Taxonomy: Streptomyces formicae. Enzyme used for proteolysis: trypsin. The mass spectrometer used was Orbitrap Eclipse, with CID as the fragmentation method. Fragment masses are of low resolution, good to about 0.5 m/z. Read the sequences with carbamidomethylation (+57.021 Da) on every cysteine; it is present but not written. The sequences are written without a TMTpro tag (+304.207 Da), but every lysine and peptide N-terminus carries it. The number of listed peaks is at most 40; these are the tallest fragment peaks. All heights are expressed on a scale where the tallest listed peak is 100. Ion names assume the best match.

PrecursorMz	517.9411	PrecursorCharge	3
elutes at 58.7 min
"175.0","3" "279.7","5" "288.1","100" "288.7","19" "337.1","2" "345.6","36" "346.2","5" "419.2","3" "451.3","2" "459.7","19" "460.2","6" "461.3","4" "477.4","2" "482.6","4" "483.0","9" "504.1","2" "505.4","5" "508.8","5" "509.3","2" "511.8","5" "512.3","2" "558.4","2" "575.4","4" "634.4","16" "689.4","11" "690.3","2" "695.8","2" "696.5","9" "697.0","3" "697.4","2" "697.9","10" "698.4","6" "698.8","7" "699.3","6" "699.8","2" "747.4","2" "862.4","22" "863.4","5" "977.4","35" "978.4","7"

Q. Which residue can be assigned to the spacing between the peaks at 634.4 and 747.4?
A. Gap 113.0: leucine or isoleucine (L/I), residue mass 113.1.

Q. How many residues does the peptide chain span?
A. Peptide length = 10 residues.

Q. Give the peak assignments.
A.
- 175.0: y1
- 288.1: y4++
- 345.6: y5++
- 459.7: y7++
- 505.4: b2
- 558.4: y4-NH3
- 575.4: y4
- 634.4: b3
- 689.4: b9++
- 747.4: b4
- 862.4: b5
- 863.4: b5 M+1
- 977.4: b6
- 978.4: b6 M+1

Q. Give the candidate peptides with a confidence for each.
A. AEELDDPFRR (prob. 99%)

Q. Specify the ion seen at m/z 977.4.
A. m/z 977.4 is assigned as b6, that is, the first 6 residues (AEELDD), charge 1+.

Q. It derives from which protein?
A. Transcriptional regulator, PadR family (KY5_0543, A0A291Q1E0), residues 154 to 163.

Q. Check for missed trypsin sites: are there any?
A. Cleavage did not occur after R9; the total is 1.